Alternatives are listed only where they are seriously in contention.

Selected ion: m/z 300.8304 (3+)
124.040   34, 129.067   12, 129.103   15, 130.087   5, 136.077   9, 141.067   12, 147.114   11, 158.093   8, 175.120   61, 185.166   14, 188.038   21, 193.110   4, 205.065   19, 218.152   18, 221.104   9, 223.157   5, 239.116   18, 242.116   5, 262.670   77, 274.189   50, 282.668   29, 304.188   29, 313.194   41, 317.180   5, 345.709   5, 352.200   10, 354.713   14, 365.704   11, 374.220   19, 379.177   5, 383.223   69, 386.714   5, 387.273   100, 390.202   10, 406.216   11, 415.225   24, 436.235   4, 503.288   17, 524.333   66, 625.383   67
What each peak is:
- 129.07: b2
- 158.09: y1-NH3
- 175.12: y1
- 205.07: int(GM[+15.9949])
- 221.10: int(TH-H2O)
- 239.12: int(TH)
- 262.67: y4(2+)
- 274.19: y2
- 304.19: y5-H2O(2+)
- 313.19: y5(2+)
- 352.20: int(THI)
- 354.71: y6-CH4SO(2+)
- 383.22: y7-CH4SO(2+)
- 386.71: y6(2+)
- 387.27: y3
- 406.22: y7-H2O(2+)
- 415.23: y7(2+)
- 524.33: y4
- 625.38: y5
ID: AGM[+15.9949]THIVR
Assignment confidence: confident, 99%
Also possible: nothing close
PTMs: oxidation on M3; Calculated monoisotopic mass: 899.4647 Da; Precursor mass error: +5.2 ppm; Explained intensity: 73%; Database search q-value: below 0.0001; Neutral mass: 899.469 Da; Order not shown by the fragments: none

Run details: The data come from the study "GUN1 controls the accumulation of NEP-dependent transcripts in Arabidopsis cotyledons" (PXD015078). organism=Arabidopsis thaliana. Conditions of this sample: strain: Col-0; genotype: wild type; material: seedlings (cotyledons); treatment: lincomycin; time: 6 days after sowing; extract: soluble protein fraction. For digestion, trypsin was used. These spectra were measured on Q Exactive.